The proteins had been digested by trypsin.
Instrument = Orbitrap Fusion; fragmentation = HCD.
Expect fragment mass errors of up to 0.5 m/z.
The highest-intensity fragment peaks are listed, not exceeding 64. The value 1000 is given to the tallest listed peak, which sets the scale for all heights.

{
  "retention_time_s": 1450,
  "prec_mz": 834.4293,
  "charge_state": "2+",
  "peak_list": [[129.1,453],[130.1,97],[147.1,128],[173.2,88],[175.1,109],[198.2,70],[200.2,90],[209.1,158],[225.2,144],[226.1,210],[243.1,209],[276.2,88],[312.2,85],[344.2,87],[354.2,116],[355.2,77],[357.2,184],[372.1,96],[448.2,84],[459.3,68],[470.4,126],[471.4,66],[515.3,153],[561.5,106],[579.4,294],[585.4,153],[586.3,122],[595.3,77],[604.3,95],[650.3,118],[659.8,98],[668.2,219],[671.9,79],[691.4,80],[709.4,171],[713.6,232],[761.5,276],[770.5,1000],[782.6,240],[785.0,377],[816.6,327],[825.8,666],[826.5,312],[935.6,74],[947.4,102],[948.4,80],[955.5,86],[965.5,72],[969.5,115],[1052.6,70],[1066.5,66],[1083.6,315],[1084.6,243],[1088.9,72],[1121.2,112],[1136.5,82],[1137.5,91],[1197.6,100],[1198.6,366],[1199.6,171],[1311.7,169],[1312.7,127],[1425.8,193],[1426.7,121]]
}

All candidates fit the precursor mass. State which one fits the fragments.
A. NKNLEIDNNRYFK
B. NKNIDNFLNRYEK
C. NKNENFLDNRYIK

B, peptide NKNIDNFLNRYEK. Compare the matched b and y ions: 10 for A, 15 for B and 8 for C.

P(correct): 99%
Fragment ions: 129.1 y1-H2O+, 147.1 y1+, 225.2 b2-H2O+, 226.1 b2-NH3+, 243.1 b2+, 276.2 y2+, 357.2 b3+, 470.4 b4+, 585.4 b5+, 595.3 y4+, 691.4 y5-H2O+, 709.4 y5+, 713.6 y11++, 761.5 b12++, 825.8 parent-H2O++, 969.5 y7+, 1066.5 y8-NH3+, 1083.6 y8+, 1084.6 y8+ 13C, 1198.6 y9+, 1199.6 y9+ 13C, 1311.7 y10+, 1312.7 y10+ 13C, 1425.8 y11+, 1426.7 y11+ 13C